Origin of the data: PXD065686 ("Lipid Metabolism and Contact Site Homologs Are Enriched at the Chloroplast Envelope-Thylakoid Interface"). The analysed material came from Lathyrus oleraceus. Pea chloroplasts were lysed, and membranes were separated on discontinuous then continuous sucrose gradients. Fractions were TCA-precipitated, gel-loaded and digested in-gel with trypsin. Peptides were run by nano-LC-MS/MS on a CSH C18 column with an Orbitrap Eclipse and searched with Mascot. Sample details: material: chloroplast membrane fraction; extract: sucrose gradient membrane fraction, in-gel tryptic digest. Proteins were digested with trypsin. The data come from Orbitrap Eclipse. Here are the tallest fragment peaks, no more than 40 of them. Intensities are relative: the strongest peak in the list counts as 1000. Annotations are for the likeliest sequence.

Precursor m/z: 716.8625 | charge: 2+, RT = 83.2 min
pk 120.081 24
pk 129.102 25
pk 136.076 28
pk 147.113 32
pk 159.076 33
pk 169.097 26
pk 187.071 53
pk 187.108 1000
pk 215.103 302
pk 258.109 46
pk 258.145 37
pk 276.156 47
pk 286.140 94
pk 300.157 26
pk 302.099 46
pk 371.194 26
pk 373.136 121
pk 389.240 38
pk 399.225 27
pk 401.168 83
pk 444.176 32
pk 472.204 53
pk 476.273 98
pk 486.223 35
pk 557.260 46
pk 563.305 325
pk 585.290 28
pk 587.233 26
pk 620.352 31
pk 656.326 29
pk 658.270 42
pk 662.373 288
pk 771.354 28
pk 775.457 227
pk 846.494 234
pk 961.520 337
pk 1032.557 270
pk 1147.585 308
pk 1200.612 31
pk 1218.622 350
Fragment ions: 147.113 [y1 +K] | 276.156 [y2 +E] | 389.240 [y3 +L] | 476.273 [y4 +S] | 563.305 [y5 +S] | 662.373 [y6 +V] | 775.457 [y7 +L] | 846.494 [y8 +A] | 961.520 [y9 +D] | 1032.557 [y10 +A] | 1147.585 [y11 +D] | 1218.622 [y12 +A] | 215.103 [b2 +DV] | 286.140 [b3 +A] | 401.168 [b4 +D] | 472.204 [b5 +A] | 587.233 [b6 +D] | 658.270 [b7 +A] | 771.354 [b8 +L] | 129.102 [y1-H2O] | 1200.612 [y12-H2O] | 187.108 [a2] | 258.145 [a3] | 159.076 [int AD-CO] | 187.071 [int AD] | 258.109 [int ADA] | 300.157 [int DAL] | 302.099 [int DAD] | 371.194 [int ADAL] | 373.136 [int ADAD] | 399.225 [int DALV]
Call: DVADADALVSSLEK
Estimated confidence: confident
Modifications: none
Monoisotopic mass: 1431.7093 Da
Explained intensity: 94%
Cleavages seen: 12 of 13
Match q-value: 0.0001
Source protein: monodehydroascorbate reductase (NADH) (KIW84_070820, A0A9D4ZSE2)
Organism: Pisum sativum
Measured neutral mass: 1431.710 Da